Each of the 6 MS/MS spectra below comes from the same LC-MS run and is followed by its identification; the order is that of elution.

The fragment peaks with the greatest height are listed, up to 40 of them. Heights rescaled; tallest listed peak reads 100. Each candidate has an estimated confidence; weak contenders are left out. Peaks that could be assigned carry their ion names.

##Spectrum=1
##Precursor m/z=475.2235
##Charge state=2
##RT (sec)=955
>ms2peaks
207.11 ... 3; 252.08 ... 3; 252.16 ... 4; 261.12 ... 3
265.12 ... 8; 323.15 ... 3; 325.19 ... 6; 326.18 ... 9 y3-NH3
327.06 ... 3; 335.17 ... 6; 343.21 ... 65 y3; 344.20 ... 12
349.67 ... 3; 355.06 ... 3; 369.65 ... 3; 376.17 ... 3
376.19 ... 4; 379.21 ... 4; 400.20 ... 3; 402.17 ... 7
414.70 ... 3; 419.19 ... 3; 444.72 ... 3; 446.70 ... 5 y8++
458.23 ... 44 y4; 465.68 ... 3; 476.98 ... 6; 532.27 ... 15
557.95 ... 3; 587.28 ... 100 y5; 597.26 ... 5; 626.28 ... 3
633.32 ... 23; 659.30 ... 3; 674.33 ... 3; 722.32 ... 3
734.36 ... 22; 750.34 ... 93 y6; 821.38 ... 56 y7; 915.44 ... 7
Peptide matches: {"GAAYEDPAR": 0.99}
Formula: C40H60N12O15; Monoisotopic mass: 948.4301 Da; Precursor mass error: +2.5 ppm; Explained intensity: 66%; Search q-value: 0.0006; Protein: Zinc protease (CCNA_03509, A0A0H3CBS2); Observed mass: 948.432 Da

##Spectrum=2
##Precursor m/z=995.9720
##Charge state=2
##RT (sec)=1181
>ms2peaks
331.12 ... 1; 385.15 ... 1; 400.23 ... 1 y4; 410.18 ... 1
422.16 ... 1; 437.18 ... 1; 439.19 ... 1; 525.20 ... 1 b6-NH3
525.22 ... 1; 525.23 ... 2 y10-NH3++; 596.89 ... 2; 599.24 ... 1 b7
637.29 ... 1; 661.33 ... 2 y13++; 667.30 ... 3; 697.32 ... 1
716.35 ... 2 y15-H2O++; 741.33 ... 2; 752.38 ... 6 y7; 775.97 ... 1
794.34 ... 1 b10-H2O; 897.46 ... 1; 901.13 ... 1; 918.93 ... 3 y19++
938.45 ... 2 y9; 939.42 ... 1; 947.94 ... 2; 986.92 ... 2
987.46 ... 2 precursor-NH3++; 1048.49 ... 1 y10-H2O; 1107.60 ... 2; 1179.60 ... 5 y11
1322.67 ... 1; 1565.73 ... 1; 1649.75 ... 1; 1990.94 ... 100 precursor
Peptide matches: {"GPNGTDGAAALQADSQHGPAR": 0.90}
Formula: C80H127N29O31; Monoisotopic mass: 1989.9253 Da; Precursor mass error: +2.1 ppm; Explained intensity: 81%; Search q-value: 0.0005; Protein: Translocation and assembly module TamB C-terminal domain-containing protein (CCNA_01676, A0A0H3C8I6); Observed mass: 1989.929 Da

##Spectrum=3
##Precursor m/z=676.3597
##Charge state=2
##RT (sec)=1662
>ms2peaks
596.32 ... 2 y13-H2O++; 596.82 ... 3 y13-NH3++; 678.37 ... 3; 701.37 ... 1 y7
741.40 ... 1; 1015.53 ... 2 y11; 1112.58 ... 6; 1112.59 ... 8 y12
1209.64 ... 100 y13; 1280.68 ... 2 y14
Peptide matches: {"AAPPGTGVIAGGPMR": 0.90}
Formula: C58H98N18O17S; Monoisotopic mass: 1350.7078 Da; Precursor mass error: -2.2 ppm; Explained intensity: 92%; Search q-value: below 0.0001; Protein: Small ribosomal subunit protein uS5 (rpsE, B8H4F1); Observed mass: 1350.705 Da

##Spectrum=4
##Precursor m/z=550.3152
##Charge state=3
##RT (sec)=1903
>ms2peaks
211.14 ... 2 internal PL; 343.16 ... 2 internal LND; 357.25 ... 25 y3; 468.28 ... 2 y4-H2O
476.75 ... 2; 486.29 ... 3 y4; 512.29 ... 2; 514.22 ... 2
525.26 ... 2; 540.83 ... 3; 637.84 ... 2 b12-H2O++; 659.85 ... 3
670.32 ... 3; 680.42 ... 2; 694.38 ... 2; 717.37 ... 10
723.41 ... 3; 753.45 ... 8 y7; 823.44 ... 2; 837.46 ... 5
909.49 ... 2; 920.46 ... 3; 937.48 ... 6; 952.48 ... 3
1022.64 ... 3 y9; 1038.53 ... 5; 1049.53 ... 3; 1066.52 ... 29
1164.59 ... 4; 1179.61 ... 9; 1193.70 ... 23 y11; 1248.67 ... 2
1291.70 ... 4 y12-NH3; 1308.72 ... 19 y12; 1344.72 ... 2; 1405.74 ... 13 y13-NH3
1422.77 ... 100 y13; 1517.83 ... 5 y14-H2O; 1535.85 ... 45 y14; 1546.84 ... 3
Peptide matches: {"LLNDNGLRPAVEPLK": 0.99}
Formula: C73H125N21O22; Monoisotopic mass: 1647.9308 Da; Precursor mass error: -4.3 ppm; Explained intensity: 69%; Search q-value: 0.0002; Protein: Outer membrane protein assembly factor BamD (bamD, Q9A6U9); Observed mass: 1647.924 Da

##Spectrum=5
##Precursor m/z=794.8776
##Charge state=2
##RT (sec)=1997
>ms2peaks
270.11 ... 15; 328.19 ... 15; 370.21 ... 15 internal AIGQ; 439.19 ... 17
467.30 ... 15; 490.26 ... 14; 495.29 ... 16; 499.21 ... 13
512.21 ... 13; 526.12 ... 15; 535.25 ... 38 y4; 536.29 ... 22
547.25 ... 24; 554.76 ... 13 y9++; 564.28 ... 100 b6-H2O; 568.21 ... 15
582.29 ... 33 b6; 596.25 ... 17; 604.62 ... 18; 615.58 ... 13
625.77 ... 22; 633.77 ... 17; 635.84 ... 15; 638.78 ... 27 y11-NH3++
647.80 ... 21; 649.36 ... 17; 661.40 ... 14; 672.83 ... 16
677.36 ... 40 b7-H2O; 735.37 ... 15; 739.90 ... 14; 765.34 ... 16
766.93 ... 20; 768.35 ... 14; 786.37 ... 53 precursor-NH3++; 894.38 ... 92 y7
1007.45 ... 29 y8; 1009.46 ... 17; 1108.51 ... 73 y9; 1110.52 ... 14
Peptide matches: {"[Gln->pyro-Glu]-QAIGQTIC[Carbamidomethyl]AQC[Carbamidomethyl]LDK": 0.90}
Formula: C65H109N19O23S2; Monoisotopic mass: 1587.7385 Da; Precursor mass error: +1.3 ppm; Explained intensity: 52%; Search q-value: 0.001; Protein: TetR-family transcriptional regulator (CCNA_01864, A0A0H3C8D2); Observed mass: 1587.741 Da

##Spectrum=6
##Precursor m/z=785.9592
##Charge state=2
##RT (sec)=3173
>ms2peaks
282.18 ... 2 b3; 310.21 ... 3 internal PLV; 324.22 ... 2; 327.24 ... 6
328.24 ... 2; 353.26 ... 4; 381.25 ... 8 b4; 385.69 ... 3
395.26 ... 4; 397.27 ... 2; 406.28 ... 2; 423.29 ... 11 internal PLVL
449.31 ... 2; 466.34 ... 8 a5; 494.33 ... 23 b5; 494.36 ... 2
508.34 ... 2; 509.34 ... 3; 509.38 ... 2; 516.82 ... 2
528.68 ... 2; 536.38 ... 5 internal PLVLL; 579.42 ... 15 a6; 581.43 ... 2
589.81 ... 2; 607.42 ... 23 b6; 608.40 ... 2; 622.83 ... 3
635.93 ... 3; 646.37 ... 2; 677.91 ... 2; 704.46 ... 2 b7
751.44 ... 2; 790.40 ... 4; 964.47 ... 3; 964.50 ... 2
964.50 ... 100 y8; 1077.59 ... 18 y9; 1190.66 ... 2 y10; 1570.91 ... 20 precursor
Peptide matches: {"APLVLLPPLVMHDR": 0.90}
Formula: C73H123N19O17S; Monoisotopic mass: 1569.9065 Da; Precursor mass error: -1.7 ppm; Explained intensity: 79%; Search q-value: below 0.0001; Protein: Methyltransferase (CCNA_02199, A0A0H3C9T1); Observed mass: 1569.904 Da

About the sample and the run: The sample was taken from Caulobacter vibrioides NA1000. Sample conditions: strain: NA1000; medium: PYE. The digesting enzyme was trypsin. The mass spectrometer used for acquisition was timsTOF Pro.